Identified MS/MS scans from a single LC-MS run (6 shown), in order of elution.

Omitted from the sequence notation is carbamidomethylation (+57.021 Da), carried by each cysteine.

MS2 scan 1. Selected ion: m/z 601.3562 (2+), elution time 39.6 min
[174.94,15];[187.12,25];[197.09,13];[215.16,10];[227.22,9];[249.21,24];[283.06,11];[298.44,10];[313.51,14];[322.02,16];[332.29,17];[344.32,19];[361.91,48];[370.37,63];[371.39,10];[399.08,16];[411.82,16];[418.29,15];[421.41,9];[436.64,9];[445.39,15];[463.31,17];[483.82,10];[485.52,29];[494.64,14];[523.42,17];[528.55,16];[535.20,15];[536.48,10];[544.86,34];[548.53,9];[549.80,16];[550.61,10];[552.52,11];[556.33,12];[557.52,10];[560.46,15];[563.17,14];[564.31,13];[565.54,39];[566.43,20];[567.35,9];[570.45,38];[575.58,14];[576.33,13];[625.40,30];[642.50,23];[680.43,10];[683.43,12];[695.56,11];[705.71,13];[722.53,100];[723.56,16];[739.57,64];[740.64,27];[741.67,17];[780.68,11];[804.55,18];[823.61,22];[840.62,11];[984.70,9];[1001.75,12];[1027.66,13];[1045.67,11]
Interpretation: ITFTPPLTRR [very high, 99%]
Modifications: none | Formula: C55H92N16O14 | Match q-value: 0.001 | Taxon: Sus scrofa
Marked peaks:
187.12 a2
197.09 b2-H2O
215.16 b2
322.02 y5(2+)
344.32 b3-H2O
370.37 y6(2+)
445.39 b4-H2O
463.31 b4
544.86 y9(2+)
560.46 b5
625.40 y5-NH3
642.50 y5
739.57 y6
740.64 y6 iso1
840.62 y7
1027.66 b9

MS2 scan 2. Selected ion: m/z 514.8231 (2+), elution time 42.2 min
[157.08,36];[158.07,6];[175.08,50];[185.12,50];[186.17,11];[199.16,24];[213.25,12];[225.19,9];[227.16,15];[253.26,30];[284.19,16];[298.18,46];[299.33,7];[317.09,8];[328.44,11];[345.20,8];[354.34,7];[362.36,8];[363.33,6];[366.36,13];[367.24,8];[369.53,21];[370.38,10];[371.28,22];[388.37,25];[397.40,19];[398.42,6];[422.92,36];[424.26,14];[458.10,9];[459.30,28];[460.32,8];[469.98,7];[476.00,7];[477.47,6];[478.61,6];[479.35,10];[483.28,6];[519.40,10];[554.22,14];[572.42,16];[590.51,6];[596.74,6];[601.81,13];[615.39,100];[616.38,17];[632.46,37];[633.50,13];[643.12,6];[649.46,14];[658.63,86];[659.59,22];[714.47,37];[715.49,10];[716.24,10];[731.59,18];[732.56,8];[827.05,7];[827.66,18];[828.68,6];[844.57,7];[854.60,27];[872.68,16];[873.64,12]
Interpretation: ALLVLMGRR [very high, 99%]
Modifications: none | Formula: C45H85N15O10S | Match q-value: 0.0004 | Taxon: Sus scrofa
Marked peaks:
157.08 a2 or y1-H2O
175.08 y1
185.12 b2
298.18 b3
366.36 y6(2+)
371.28 y3-NH3
388.37 y3
397.40 b4
398.42 b4 iso1
422.92 y7(2+)
479.35 y8(2+)
519.40 y4
632.46 y5
633.50 y5 iso1
731.59 y6
732.56 y6 iso1
827.66 y7-NH3
828.68 y7-NH3 iso1
844.57 y7
854.60 b8

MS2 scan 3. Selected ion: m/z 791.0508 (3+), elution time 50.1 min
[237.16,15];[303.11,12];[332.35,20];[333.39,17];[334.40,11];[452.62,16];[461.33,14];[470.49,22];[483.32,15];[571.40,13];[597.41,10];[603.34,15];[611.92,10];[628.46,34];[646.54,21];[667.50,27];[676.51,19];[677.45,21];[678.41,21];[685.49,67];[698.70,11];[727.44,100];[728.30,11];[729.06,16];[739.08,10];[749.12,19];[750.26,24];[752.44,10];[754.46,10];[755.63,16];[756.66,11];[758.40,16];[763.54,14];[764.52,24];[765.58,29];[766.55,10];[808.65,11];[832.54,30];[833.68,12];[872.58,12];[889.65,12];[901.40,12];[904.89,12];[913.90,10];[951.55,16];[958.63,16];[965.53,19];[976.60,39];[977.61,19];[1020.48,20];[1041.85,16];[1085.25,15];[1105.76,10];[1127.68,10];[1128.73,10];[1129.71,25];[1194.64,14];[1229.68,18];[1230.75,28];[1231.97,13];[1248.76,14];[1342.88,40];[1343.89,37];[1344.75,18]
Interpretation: LAFEGKPNYEVM[Oxidation]SGFGGTPTPR [very high, 99%]
Modifications: oxidation on M12 | Formula: C106H159N27O33S | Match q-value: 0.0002
Marked peaks:
332.35 b3
461.33 b4
470.49 y4
571.40 y5
611.92 y12(2+)
628.46 y6
646.54 b6
667.50 y7-H2O or y13-H2O(2+)
676.51 y13(2+)
685.49 y7
698.70 b12(2+)
749.12 y14-H2O(2+)
832.54 y8
833.68 y8 iso1
872.58 b16(2+) or y9-NH3
889.65 y9
951.55 b18(2+)
958.63 y10-H2O
976.60 y10
977.61 y10 iso1
1020.48 y19(2+) or b9
1085.25 y20-H2O(2+)
1129.71 y21(2+)
1230.75 b11-H2O
1248.76 b11

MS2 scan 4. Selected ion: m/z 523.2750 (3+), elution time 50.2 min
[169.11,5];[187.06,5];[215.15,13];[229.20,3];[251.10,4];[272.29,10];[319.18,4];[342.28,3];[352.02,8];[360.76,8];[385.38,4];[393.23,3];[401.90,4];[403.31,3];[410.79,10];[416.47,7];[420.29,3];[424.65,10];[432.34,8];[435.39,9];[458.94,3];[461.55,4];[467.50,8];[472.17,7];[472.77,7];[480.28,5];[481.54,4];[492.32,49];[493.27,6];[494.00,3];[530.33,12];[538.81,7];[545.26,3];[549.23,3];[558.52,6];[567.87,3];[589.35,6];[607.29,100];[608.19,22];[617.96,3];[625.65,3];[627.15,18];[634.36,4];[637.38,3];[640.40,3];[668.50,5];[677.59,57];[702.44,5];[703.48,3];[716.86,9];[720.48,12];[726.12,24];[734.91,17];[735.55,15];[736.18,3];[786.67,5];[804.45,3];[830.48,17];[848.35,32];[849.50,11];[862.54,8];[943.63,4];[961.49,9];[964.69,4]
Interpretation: VDTSKGFLIDGYPR [very high, 99%]
Modifications: none | Formula: C71H110N18O22 | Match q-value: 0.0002
Marked peaks:
215.15 b2
272.29 y2
403.31 b4
424.65 b8(2+)
435.39 y3
492.32 y4
493.27 y4 iso1
538.81 b10(2+)
589.35 y5-H2O
607.29 y5
608.19 y5 iso1
627.15 y11(2+)
677.59 y12(2+)
702.44 y6-H2O
720.48 y6
726.12 y13-H2O(2+)
734.91 y13(2+)
830.48 b8-H2O
848.35 b8
849.50 b8 iso1
961.49 b9

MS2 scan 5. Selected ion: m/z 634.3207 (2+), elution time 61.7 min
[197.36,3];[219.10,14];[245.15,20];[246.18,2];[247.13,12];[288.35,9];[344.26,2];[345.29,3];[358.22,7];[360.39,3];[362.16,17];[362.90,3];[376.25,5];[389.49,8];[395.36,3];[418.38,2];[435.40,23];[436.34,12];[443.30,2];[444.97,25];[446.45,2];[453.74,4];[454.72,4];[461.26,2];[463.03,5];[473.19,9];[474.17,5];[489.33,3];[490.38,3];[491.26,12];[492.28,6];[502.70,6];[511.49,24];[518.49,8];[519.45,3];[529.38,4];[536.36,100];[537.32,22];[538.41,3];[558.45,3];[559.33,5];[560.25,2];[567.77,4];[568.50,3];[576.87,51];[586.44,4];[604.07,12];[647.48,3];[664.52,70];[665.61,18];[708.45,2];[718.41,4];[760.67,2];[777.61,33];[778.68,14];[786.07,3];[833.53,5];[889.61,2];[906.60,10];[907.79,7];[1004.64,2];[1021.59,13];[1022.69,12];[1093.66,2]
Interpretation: DMDELKTFLR [very high, 99%]
Modifications: none | Formula: C55H90N14O18S | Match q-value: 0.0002 | Taxon: Sus scrofa
Marked peaks:
219.10 a2
247.13 b2
288.35 y2
344.26 b3-H2O
362.16 b3
389.49 y6(2+)
418.38 y3-NH3
435.40 y3
444.97 y7-H2O(2+)
473.19 b4-H2O
491.26 b4
511.49 y8(2+)
518.49 y4-H2O
536.36 y4
537.32 y4 iso1
576.87 y9(2+)
604.07 b5
647.48 y5-NH3
664.52 y5
665.61 y5 iso1
760.67 y6-NH3
777.61 y6
778.68 y6 iso1
833.53 b7
889.61 y7-NH3
906.60 y7
907.79 y7 iso1
1004.64 y8-NH3
1021.59 y8
1093.66 b9

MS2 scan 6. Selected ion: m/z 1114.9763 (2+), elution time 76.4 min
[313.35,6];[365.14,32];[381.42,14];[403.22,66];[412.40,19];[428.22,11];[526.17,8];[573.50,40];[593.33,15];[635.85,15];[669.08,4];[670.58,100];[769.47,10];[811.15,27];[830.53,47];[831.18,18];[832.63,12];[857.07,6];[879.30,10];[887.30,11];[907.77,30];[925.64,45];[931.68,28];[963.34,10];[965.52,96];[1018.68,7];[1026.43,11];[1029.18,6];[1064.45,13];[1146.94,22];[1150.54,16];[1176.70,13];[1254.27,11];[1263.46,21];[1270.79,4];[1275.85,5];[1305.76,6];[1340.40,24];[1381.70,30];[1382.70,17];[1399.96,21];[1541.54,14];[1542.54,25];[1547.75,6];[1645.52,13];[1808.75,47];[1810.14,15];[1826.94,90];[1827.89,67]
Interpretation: DCVFCELTDSATCPGIPMR [high, 90%]
Modifications: only the fixed ones | Formula: C91H145N25O32S4 | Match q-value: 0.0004 | Taxon: Sus scrofa
Marked peaks:
403.22 y3
573.50 y5
670.58 y6
830.53 y7
931.68 y8
1270.79 a11
1305.76 y12
1381.70 b12-H2O
1382.70 b12-H2O iso1
1547.75 y14
1826.94 b16
1827.89 b16 iso1

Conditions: The sample was sourced from Sus scrofa domesticus. Conditions of this sample: strain: Pietrain; material: epididymal spermatozoa; health: mature fertile; fraction: gel band 18; extract: SDS extraction, SDS-PAGE in-gel tryptic digest. Proteolysis: trypsin. Acquisition: CID on LTQ Orbitrap Velos. Low-resolution MS/MS; allow 0.5 m/z on fragment masses.